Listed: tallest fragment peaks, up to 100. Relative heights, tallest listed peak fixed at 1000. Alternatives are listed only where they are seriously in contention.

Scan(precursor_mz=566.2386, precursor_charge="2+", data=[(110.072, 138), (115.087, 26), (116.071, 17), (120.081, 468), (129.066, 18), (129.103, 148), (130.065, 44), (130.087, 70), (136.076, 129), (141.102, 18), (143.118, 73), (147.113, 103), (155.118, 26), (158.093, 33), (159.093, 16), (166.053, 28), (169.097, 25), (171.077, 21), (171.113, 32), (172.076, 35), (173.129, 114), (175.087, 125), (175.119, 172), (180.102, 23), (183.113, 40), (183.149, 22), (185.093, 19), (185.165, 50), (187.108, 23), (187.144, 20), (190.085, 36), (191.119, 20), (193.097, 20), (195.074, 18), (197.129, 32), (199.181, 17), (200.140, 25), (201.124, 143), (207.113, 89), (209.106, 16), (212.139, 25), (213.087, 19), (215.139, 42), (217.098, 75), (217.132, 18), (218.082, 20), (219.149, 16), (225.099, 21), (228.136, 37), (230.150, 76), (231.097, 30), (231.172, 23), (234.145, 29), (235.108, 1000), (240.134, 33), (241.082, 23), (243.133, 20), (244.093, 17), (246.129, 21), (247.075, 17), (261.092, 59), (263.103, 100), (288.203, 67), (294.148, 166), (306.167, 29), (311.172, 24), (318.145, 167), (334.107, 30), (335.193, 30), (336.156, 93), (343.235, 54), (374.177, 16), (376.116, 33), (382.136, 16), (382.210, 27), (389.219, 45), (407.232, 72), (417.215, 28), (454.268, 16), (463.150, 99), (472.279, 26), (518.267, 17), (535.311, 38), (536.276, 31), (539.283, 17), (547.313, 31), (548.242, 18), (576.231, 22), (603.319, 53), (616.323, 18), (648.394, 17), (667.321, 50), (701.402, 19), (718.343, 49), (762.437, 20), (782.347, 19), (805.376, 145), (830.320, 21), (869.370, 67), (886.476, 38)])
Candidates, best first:
* DFSDMEIM[+15.9949]K (high, 99%)
Molecular formula: C47H74N10O18S2; Theoretical neutral mass: 1130.4624 Da; Error: +0.2 ppm; Intensity explained: 49%; Measured neutral mass: 1130.463 Da
Assigned peaks: 147.113 y1, 294.148 y2, 407.232 y3, 536.276 y4, 667.321 y5, 782.347 y6, 869.370 y7, 263.103 b2, 129.103 y1-H2O, 130.087 y1-NH3, 230.150 y2-CH4SO, 343.235 y3-CH4SO, 389.219 y3-H2O, 472.279 y4-CH4SO, 518.267 y4-H2O, 603.319 y5-CH4SO, 718.343 y6-CH4SO, 805.376 y7-CH4SO, 235.108 a2, 334.107 int. SDM, 374.177 int. MEI, 376.116 int. DME, 463.150 int. SDME, 120.081 imm F

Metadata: The study's record names Spodoptera frugiperda and Trichoplusia ni. Sample details: strain: Sf21; material: cells; extract: tryptic peptides, high pH reversed-phase prefractionated; method: MaxQuant Andromeda peak list, HCD FTMS. For digestion, trypsin was used. Fragments with a clear isotope pattern were recalculated as singly charged ions.